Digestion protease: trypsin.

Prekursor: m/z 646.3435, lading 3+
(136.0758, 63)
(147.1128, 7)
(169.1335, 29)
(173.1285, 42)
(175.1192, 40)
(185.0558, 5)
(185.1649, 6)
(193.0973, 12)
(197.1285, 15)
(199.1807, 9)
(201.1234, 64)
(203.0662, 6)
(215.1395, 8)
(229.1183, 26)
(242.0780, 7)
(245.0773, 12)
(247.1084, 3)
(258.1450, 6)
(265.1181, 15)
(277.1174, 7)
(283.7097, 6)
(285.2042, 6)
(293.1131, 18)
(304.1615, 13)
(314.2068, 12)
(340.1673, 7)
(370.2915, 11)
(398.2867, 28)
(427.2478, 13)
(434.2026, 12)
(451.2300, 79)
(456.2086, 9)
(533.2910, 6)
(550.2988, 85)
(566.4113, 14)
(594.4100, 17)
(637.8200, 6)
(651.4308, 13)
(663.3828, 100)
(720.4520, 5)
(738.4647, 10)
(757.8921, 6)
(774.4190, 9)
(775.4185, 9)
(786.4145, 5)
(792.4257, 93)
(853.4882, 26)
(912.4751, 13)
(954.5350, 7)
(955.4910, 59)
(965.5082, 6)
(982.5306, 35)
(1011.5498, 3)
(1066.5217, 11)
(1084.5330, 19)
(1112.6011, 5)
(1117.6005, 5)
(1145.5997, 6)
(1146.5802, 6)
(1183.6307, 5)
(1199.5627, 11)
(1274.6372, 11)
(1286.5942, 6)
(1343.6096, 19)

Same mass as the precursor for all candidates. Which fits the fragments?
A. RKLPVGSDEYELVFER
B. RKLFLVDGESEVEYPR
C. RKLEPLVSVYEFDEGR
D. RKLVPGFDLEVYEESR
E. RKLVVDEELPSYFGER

A, that is, RKLPVGSDEYELVFER.

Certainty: confident, 99%
Marked peaks:
mz,ion
136.0758,imm Y
169.1335,internal PV-CO
175.1192,y1
185.0558,internal SD-H2O
197.1285,internal PV
203.0662,internal SD
245.0773,internal DE
265.1181,internal EY-CO
277.1174,internal FE
285.2042,b2
293.1131,internal EY
304.1615,y2
370.2915,a3
398.2867,b3
427.2478,b8²⁺
434.2026,y3-NH3
451.2300,y3
456.2086,internal PVGSD
550.2988,y4
566.4113,a5
594.4100,b5
637.8200,b11²⁺
651.4308,b6
663.3828,y5
720.4520,b7-H2O
738.4647,b7
774.4190,y6-H2O
775.4185,y6-H2O+i
792.4257,y6
853.4882,b8
954.5350,a9
955.4910,y7
965.5082,b9-NH3
982.5306,b9
1066.5217,y8-H2O
1084.5330,y8
1117.6005,a10
1145.5997,b10
1199.5627,y9
1274.6372,b11
1286.5942,y10
1343.6096,y11